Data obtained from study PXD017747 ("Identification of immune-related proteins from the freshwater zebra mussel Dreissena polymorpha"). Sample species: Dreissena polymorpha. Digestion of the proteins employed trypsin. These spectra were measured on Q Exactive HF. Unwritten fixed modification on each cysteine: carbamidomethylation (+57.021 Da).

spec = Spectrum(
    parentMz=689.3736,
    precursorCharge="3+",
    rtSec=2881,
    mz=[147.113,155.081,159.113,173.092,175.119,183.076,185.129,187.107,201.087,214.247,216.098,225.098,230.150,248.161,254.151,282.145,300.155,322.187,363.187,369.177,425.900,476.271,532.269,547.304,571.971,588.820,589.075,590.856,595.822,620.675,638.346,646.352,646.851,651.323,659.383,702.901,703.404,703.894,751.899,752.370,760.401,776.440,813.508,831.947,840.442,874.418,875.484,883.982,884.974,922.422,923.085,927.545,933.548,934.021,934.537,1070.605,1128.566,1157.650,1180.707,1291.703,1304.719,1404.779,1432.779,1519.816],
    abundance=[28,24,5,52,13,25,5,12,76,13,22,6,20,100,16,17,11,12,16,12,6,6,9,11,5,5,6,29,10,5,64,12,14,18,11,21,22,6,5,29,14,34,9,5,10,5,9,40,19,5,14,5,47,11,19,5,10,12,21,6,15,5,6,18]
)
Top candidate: EAVSQFSHPRPVAIALDTK (prob. 0.99)
Molecular formula: C92H148N26O28
Calculated monoisotopic mass: 2065.0956 Da
Precursor error: +1.6 ppm
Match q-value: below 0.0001
Species: Dreissena polymorpha
Residues whose order the peaks leave open: E1-A2, S4-Q5, P9-R10, P11-I14
Peak assignments:
- 147.113: y1
- 159.113: int VS-CO
- 173.092: a2
- 183.076: b2-H2O
- 185.129: int AI
- 187.107: int VS
- 201.087: b2
- 216.098: int SQ
- 225.098: int SH
- 230.150: y2-H2O
- 248.161: y2
- 282.145: b3-H2O
- 300.155: b3
- 322.187: y6-NH3^2
- 363.187: y3
- 369.177: b4-H2O
- 476.271: y4
- 547.304: y5
- 590.856: y11^2
- 659.383: y12^2
- 702.901: y13^2
- 703.404: y13^2 iso1
- 751.899: b14-NH3^2
- 760.401: b14^2
- 776.440: y14^2
- 831.947: y15-NH3^2
- 883.982: y16^2
- 927.545: y9
- 1180.707: y11